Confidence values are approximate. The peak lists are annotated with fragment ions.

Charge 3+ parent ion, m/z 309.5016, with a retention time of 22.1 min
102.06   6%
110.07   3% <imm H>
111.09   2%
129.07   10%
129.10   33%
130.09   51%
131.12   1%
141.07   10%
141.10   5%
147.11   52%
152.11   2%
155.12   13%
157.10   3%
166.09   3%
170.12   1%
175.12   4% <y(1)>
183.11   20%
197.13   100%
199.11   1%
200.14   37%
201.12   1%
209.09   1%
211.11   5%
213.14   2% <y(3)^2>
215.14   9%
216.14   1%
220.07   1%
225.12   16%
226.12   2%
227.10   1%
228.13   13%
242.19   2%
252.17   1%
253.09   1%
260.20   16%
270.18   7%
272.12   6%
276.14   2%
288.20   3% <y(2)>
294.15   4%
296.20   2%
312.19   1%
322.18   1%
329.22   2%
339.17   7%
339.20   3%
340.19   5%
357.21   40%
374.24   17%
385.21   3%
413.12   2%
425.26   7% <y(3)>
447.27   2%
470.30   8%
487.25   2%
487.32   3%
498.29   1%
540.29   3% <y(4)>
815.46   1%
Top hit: IIC[Carbamidomethyl]DHIR 0.90
PTMs: carbamidomethylation on C3; Elemental formula: C39H67N13O11S; Theoretical neutral mass: 925.4804 Da; Share of listed intensity explained: 4%; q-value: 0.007; Source protein: Alanine--tRNA ligase (alaS, A0AA87NP49); Order not shown by the fragments: I1-C3

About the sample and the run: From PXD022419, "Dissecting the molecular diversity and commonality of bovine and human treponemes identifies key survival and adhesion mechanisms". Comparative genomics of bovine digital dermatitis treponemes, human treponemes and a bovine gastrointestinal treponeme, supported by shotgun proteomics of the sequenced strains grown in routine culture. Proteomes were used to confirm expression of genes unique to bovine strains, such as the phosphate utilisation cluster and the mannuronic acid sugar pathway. Conditions of this sample: material: cell pellet. Protease used: trypsin. Which instrument? Q Exactive.